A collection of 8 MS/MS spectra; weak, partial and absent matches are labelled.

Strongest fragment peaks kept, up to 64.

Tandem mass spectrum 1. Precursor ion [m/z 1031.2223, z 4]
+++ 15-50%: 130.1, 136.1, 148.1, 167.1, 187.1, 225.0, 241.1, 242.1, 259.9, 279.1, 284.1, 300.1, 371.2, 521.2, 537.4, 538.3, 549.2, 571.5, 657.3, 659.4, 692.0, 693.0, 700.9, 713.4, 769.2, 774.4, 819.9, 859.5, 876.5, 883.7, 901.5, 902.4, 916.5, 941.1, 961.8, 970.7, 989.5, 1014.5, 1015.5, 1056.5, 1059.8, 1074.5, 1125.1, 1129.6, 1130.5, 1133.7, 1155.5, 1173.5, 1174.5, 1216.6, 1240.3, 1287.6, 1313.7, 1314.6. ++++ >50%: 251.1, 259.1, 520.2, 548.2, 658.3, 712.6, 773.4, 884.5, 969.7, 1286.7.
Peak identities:
m/z 284.1: y2 +HK
m/z 371.2: y3 +S
m/z 571.5: y5 +SL
m/z 658.3: y6 +S
m/z 773.4: y7 +D
m/z 901.5: y8 +Q
m/z 1014.5: y9 +I
m/z 1129.6: y10 +D
m/z 1216.6: y11 +S
m/z 1313.7: y12 +P
m/z 657.3: y12 2+
m/z 548.2: b5
m/z 859.5: b8 +PTL
m/z 916.5: b9 +G
m/z 1074.5: b11 +AS
m/z 1173.5: b12 +V
m/z 1286.7: b13 +L
m/z 769.2: b15 2+ +HI
m/z 819.9: b16 2+ +T
m/z 941.1: b18 2+ +EN
m/z 1240.3: b24 2+
m/z 692.0: y13-H3PO4 2+
m/z 279.1: b3-NH3
m/z 1056.5: b11-H2O
m/z 969.7: b19 2+ or b27 3+
m/z 1155.5: b12-H2O or b32 3+
m/z 136.1: immonium Y
m/z 549.2: b5 iso1
m/z 659.4: y6 iso1
m/z 902.4: y8 iso1
m/z 1015.5: y9 iso1
m/z 1287.6: b13 iso1
m/z 1314.6: y12 iso1
Proposed sequence: (-17.03)-QSPDHPTLGASVLHITENGPTEVDYS(+79.97)PSDIQDSSLSHK, 55%; else (-17.03)-QSPDHPTLGASVLHITENGPT(+79.97)EVDYSPSDIQDSSLSHK, 25%; else (-17.03)-QSPDHPTLGASVLHITENGPTEVDY(+79.97)SPSDIQDSSLSHK, 10%; else (-17.03)-QSPDHPTLGASVLHIT(+79.97)ENGPTEVDYSPSDIQDSSLSHK, 5%
These differ only in where the modification sits.
Neutral mass: 4120.860 Da

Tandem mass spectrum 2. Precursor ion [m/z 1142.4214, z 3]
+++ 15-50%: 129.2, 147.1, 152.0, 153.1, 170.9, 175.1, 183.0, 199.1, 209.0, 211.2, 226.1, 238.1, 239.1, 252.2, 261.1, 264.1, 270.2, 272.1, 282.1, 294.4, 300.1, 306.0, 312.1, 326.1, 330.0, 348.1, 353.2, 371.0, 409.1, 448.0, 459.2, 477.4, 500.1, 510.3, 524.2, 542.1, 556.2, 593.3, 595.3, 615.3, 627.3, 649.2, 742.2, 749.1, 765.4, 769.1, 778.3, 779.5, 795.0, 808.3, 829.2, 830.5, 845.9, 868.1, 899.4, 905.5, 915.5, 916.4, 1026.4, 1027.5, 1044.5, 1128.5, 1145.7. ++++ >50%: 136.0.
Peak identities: -
Proposed sequence: unidentified
Neutral mass: 3424.242 Da

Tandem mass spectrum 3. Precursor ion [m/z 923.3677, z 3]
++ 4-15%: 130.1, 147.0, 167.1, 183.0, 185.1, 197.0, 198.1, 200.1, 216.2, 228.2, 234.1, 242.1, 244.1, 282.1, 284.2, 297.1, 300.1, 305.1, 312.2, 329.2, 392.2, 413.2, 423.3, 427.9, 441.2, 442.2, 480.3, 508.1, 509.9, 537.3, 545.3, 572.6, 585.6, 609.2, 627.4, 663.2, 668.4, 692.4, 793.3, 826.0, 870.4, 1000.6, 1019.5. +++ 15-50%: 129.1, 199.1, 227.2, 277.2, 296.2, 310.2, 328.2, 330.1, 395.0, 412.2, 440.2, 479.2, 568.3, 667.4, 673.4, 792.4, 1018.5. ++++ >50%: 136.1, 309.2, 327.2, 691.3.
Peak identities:
m/z 147.0: y1 +K
m/z 234.1: y2 +S
m/z 305.1: y3 +A
m/z 392.2: y4 +S
m/z 479.2: y5 +S
m/z 691.3: y7 +PD
m/z 792.4: y8 +T
m/z 1018.5: y10 +PE
m/z 509.9: y10 2+
m/z 199.1: b2 +(-17.03)-QS
m/z 327.2: b3 +Q
m/z 440.2: b4 +I
m/z 568.3: b5 +Q
m/z 667.4: b6 +V
m/z 129.1: y1-H2O
m/z 216.2: y2-H2O
m/z 309.2: b3-H2O
m/z 412.2: a4
m/z 441.2: b4 iso1
m/z 692.4: y7 iso1
m/z 793.3: y8 iso1
m/z 1019.5: y10 iso1
Proposed sequence: (-17.03)-QSQIQVFEDGADT(+79.97)TS(+79.97)PETPDSSASK, 50%; else (-17.03)-QSQIQVFEDGADTT(+79.97)S(+79.97)PETPDSSASK, 40%; else (-17.03)-QSQIQVFEDGADT(+79.97)T(+79.97)SPETPDSSASK, 10%
These differ only in where the modification sits.
Neutral mass: 2767.081 Da

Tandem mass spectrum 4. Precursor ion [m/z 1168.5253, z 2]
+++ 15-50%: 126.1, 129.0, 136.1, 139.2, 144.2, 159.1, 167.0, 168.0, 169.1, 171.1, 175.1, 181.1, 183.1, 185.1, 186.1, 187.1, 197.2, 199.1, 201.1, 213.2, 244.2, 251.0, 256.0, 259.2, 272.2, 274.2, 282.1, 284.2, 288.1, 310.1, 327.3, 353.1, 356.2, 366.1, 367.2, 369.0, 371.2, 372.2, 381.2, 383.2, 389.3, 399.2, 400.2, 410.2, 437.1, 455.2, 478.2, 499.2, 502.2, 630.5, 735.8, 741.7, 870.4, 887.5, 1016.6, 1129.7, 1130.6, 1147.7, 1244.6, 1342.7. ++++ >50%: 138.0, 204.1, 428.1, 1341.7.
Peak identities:
m/z 175.1: y1 +R
m/z 288.1: y2 +I
m/z 389.3: y3 +T
m/z 502.2: y4 +L
m/z 630.5: y5 +Q
m/z 887.5: y7 +QE
m/z 1016.6: y8 +E
m/z 1129.7: y9 +L
m/z 1244.6: y10 +D
m/z 1341.7: y11 +P
m/z 213.2: b2 +(-18.01)-ET
m/z 371.2: b4 +TG
m/z 428.1: b5 +G
m/z 499.2: b6 +A
m/z 353.1: b4-H2O
m/z 410.2: b5-H2O
m/z 185.1: a2
m/z 1130.6: y9 iso1
m/z 1342.7: y11 iso1
Proposed sequence: (-18.01)-ETTGGAPTMS(+79.97)PDLEQEQLTIR, 75%; else (-18.01)-ETTGGAPT(+79.97)MSPDLEQEQLTIR, 25%
These differ only in where the modification sits.
Neutral mass: 2335.036 Da

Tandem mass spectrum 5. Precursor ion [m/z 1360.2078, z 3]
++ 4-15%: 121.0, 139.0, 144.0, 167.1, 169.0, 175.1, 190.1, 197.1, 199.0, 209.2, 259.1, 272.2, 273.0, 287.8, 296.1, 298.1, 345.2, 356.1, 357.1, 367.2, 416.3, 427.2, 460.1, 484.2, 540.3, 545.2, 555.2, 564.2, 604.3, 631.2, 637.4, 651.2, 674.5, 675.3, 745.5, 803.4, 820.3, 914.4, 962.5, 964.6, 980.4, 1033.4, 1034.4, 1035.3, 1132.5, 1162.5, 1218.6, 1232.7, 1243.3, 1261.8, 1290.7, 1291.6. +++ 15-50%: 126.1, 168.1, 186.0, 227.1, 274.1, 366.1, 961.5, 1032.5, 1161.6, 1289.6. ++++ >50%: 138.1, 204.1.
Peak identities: -
Proposed sequence: none found
Neutral mass: 4077.602 Da

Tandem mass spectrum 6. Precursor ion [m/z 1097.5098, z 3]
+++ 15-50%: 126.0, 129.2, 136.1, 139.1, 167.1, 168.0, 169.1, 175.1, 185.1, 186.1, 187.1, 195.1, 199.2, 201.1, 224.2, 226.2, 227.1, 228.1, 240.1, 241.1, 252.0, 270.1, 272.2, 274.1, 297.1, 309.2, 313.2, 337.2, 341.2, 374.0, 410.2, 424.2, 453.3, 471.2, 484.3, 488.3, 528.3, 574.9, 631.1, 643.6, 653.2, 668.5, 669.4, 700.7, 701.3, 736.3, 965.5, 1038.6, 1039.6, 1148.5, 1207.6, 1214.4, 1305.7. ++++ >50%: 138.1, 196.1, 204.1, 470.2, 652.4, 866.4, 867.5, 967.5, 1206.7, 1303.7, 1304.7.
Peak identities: -
Proposed sequence: unknown
Neutral mass: 3289.508 Da

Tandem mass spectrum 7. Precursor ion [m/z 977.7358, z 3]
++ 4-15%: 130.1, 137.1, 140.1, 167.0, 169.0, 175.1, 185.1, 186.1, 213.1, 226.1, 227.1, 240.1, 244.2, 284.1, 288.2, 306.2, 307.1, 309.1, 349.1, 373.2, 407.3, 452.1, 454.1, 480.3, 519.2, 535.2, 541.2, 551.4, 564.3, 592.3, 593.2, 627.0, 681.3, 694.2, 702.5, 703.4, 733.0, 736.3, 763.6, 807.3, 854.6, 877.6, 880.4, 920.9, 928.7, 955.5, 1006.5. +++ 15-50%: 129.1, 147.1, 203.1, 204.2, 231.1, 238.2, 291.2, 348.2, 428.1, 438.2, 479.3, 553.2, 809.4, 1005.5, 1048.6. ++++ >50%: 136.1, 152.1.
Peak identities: -
Proposed sequence: unknown
Neutral mass: 2930.186 Da

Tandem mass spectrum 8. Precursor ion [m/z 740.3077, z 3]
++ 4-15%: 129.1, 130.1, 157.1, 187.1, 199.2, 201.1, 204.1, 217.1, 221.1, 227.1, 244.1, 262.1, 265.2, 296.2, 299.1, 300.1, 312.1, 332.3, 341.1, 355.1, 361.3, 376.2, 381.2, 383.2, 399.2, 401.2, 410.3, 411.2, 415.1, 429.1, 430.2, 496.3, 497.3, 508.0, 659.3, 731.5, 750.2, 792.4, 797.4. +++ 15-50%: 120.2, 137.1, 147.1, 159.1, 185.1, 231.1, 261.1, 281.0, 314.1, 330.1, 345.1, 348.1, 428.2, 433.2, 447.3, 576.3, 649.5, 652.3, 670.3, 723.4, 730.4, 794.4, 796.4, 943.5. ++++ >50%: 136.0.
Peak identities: -
Proposed sequence: no confident match
Neutral mass: 2217.901 Da

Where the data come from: Sample: Mus musculus. MS used: Orbitrap Fusion Lumos. MS2 resolution: low (0.5 m/z tolerance).